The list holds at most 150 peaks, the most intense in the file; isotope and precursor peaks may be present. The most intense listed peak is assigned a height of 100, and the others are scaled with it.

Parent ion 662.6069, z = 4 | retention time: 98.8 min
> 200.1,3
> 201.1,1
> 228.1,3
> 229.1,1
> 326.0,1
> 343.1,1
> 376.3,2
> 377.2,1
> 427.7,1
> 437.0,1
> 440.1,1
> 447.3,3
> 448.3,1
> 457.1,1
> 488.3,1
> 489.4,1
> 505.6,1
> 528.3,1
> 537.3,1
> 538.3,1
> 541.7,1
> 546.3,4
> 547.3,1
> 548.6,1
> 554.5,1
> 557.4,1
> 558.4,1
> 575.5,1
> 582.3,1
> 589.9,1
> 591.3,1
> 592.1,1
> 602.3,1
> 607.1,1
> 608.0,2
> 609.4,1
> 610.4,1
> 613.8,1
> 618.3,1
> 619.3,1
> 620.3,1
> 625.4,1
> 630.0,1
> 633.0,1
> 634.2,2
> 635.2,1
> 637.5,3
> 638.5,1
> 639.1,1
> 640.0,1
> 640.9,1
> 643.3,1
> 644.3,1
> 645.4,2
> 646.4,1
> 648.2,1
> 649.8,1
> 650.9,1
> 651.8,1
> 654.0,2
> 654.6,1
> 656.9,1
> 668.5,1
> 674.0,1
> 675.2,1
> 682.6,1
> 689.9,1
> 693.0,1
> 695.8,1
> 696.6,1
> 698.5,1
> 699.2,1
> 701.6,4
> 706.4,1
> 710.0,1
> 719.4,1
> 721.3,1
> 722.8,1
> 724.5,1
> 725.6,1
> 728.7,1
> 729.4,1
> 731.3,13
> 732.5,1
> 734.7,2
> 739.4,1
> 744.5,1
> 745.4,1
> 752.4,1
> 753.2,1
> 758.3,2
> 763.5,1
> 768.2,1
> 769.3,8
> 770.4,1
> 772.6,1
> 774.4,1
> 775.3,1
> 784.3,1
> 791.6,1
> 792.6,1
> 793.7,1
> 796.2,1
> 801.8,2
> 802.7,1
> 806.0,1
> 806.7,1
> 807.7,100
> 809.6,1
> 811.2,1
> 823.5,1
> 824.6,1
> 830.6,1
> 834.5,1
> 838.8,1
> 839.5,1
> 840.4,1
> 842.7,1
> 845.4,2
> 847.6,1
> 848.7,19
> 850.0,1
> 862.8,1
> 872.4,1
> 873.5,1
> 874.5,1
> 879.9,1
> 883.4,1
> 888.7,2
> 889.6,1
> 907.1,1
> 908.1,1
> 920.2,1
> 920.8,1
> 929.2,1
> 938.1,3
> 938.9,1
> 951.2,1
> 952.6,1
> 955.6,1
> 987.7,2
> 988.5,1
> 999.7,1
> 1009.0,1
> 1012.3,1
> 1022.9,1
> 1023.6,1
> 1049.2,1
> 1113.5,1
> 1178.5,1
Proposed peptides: {"NIDNPALADIYTEHAHQVVVAK(tmt)": "99%"}
Chemical formula: C115[13C]4H188N31[15N]O36
Calculated mass: 2646.3969 Da
Mass error: +0.6 ppm
Share of listed intensity explained: 64%
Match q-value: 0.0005
Source protein: WD repeat-containing protein 1 (WDR1, O75083)
Position in protein: 44-65
Precursor neutral mass: 2646.398 Da
Stretches of unproven order: N1-I2, P5-L7, A8-H16, Q17-V18
Assigned peaks:
y20^3 807.7
y18^3 731.3
y19^3 769.3
y3 546.3
b19^3 701.6
y15^3 637.5
a2 200.1
y2 447.3
b2 228.1
b16^2 888.7
y4 645.4
y1 376.3
b21^3 758.3
y4 iso1 646.4
y3 iso1 547.3
y2 iso1 448.3
y1 iso1 377.2

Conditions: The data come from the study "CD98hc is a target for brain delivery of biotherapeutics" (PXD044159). The origin of the sample is Homo sapiens. The study engineers an Fc-based transport vehicle binding CD98hc (SLC3A2) to carry antibodies across the blood-brain barrier, and characterises its kinetics and biodistribution in knock-in mice and cynomolgus monkeys. These runs are TMT-multiplexed proteomics of isolated brain vessels (capillaries), likely used to profile membrane transporter targets such as CD98hc at the blood-brain barrier. The runs are two TMT sets, each split into 8 high-pH fractions. Digestion: trypsin. Instrument = Orbitrap Fusion; fragmentation = CID. Fragment tolerance: 0.5 m/z.